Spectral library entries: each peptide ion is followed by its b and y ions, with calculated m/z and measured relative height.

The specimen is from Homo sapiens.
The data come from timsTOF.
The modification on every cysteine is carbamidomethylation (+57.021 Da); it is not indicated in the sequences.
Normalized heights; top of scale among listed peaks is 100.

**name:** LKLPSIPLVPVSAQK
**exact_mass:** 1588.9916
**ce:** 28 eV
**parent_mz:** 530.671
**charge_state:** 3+
m/z	int	Ion
315.1845	27	y6²⁺
326.7232	22	b6²⁺
355.2704	27	b3
364.7187	48	y7²⁺
375.2496	34	b7²⁺
433.2405	27	y4
469.7871	38	y9²⁺
532.3090	23	y5
539.3552	35	b5
618.3715	24	y12²⁺
629.3617	100	y6
652.4392	32	b6
728.4301	14	y7
749.4920	28	b7
841.5142	17	y8
862.5760	27	b8
938.5670	10	y9
961.6445	19	b9
1138.6830	7	y11

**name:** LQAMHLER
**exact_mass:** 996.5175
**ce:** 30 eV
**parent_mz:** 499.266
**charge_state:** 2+
m/z	int	Ion
242.1499	12	b2
304.1616	31	y2
313.1870	13	b3
417.2456	13	y3
554.3045	10	y4
581.2864	10	b5
685.3450	17	y5
694.3705	10	b6
756.3821	100	y6
823.4131	11	b7
884.4407	8	y7

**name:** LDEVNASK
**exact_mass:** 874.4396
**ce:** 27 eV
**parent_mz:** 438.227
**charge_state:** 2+
m/z	int	Ion
229.1183	33	b2
305.1819	71	y3
358.1609	66	b3
518.2933	100	y5
642.3093	50	b6
647.3359	76	y6
729.3414	16	b7